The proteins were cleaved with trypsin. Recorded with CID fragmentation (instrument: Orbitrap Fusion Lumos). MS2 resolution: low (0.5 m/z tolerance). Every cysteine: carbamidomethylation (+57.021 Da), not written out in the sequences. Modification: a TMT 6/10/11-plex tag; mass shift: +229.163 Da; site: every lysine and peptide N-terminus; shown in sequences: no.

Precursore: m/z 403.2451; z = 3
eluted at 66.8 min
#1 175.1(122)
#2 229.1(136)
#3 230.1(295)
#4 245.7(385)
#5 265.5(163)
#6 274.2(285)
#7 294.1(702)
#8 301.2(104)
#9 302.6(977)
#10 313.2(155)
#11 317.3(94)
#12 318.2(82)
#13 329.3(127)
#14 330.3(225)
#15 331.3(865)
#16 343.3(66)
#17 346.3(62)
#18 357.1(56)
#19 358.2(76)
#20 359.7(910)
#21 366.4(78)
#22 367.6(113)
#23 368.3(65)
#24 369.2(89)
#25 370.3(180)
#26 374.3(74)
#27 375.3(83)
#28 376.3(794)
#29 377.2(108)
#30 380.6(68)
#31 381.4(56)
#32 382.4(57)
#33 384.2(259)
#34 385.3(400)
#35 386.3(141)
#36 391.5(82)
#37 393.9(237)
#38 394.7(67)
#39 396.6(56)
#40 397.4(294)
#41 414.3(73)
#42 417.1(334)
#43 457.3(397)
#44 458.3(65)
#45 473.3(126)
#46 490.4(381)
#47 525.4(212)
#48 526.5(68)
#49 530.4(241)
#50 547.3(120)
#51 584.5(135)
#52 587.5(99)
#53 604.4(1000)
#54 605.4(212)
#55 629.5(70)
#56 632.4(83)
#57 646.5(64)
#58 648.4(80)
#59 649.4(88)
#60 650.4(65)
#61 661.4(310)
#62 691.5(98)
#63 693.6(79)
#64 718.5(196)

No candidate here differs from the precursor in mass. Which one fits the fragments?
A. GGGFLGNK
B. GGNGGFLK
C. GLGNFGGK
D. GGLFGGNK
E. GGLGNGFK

Which one? D, GGLFGGNK. A count of matched b and y ions gives 8 for A, 5 for B, 5 for C, 10 for D and 2 for E.

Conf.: 99%
Assigned peaks: 245.7 (y2(2+)), 274.2 (y3(2+)), 302.6 (y4(2+) or b4(2+)), 331.3 (b5(2+)), 359.7 (b6(2+)), 376.3 (y1), 377.2 (y1 iso1), 397.4 (p-18(3+)), 417.1 (b7(2+)), 457.3 (b3), 458.3 (b3 iso1), 473.3 (y2-17), 490.4 (y2), 530.4 (y3-17), 547.3 (y3), 604.4 (y4 or b4), 661.4 (b5), 718.5 (b6)